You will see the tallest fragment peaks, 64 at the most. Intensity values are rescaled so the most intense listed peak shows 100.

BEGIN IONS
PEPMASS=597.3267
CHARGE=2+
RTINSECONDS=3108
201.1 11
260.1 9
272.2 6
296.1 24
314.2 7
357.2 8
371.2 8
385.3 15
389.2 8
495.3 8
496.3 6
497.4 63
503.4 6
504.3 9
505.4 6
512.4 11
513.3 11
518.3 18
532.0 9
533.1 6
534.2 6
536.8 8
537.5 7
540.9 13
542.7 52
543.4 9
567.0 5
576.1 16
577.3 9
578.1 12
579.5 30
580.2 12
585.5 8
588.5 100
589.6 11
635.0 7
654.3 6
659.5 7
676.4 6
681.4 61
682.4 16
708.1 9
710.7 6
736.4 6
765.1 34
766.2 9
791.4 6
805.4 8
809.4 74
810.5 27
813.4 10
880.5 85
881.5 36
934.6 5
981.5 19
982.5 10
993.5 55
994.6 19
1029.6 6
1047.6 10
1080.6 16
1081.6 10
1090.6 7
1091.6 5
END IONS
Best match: LSLAQYEELK
ID confidence: 99%
Theoretical neutral mass: 1192.6340 Da
Bond coverage: 9 of 9
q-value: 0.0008
Residues whose order the peaks leave open: none
Peak assignments:
201.1	b2
260.1	y2
314.2	b3
357.2	a4
371.2	y3-H2O
385.3	b4
389.2	y3
495.3	b5-H2O
497.4	y8++
513.3	b5
518.3	y4
532.0	y9-H2O++
540.9	y9++
588.5	precursor-H2O++
659.5	b6-NH3
676.4	b6
681.4	y5
682.4	y5 isotope
791.4	y6-H2O
805.4	b7
809.4	y6
810.5	y6 isotope
880.5	y7
881.5	y7 isotope
993.5	y8
994.6	y8 isotope
1029.6	b9-H2O
1047.6	b9
1080.6	y9
1081.6	y9 isotope

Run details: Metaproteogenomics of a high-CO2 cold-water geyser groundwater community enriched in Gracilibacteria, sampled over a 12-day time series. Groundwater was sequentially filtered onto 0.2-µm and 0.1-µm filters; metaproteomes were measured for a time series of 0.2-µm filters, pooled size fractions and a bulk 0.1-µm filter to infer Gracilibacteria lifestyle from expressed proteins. Sample conditions: organism: groundwater microbial community; material: filtered groundwater biomass; setting: high-CO2 cold-water geyser groundwater; extract: SDS protein extract, in-gel tryptic digest. Protease for the digest: trypsin. MS instrument: LTQ Orbitrap Elite | fragmentation: CID. The fragment scans are low resolution (about ±0.5 m/z).